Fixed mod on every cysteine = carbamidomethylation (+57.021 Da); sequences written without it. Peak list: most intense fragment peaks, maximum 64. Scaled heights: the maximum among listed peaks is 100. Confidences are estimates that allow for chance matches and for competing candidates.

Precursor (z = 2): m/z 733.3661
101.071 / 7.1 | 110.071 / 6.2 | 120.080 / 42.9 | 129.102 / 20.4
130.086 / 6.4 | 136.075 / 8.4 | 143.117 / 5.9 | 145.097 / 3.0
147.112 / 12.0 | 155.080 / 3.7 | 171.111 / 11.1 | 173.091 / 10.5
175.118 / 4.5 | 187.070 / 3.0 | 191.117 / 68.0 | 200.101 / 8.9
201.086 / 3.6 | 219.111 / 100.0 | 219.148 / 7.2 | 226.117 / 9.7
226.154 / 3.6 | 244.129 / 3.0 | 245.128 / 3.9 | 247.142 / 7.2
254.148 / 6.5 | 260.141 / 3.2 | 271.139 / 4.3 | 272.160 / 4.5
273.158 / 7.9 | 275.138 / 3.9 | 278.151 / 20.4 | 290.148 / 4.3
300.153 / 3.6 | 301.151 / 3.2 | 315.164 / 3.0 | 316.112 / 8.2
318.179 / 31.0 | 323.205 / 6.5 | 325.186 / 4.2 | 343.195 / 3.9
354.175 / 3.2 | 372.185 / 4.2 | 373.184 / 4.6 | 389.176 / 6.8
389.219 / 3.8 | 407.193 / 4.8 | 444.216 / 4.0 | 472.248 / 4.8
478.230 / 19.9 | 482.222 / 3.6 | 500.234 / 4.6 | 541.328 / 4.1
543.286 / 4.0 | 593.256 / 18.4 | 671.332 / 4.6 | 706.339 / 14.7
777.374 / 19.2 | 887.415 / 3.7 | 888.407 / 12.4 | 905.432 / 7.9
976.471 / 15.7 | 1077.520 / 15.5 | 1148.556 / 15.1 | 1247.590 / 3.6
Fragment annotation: y1+ at 147.112, y2+ at 278.151, y3+ at 407.193, y4+ at 478.230, y5+ at 593.256, y6+ at 706.339, y7+ at 777.374, y8+ at 905.432, y9+ at 976.471, y10+ at 1077.520, y11+ at 1148.556, b2+ at 219.111, b3+ at 318.179, b4+ at 389.219, y1-H2O+ at 129.102, y1-NH3+ at 130.086, y2-H2O+ at 260.141, y8-H2O+ at 887.415, y8-NH3+ at 888.407, y8-H2O++ at 444.216, b5-H2O+ at 472.248, b6-H2O+ at 543.286, a2+ at 191.117, internal-VA-CO at 143.117, internal-AT-CO at 145.097, internal-AT-H2O at 155.080, internal-VA at 171.111, internal-AT at 173.091, internal-DA at 187.070, internal-AQ at 200.101, internal-AE at 201.086, internal-FV-CO at 219.148, internal-ATA-H2O at 226.117, internal-ATA at 244.129, internal-FV at 247.142, internal-VAT-H2O at 254.148, internal-AQA at 271.139, internal-VAT at 272.160, internal-ALD at 300.153, internal-TAQ at 301.151, internal-DAE at 316.112, internal-VATA at 343.195, internal-ATAQ at 372.185, Imm-Q at 101.071, Imm-F at 120.080
First choice: AFVATAQALDAEMK
Est. probability: 0.99
Formula: C64H104N16O21S | Theoretical neutral mass: 1464.7283 Da | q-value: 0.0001 | Protein: Adenosylcobinamide kinase (cobP, A0A0K2GAN4) | Organism: Nitrospira moscoviensis

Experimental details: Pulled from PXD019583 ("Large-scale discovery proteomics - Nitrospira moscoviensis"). Source organism: Nitrospira moscoviensis. Recorded for this sample: run type: fraction series; strain: M-1; genome: NZ_CP011801.1; material: cells; medium: NOB mineral salts medium with nitrite; setting: membrane bioreactor, steady state; extract: soluble protein fraction, high pH reversed-phase fractionated; fraction: high pH fraction 4. The sample was digested using trypsin. The mass spectrometer used for acquisition was Q Exactive.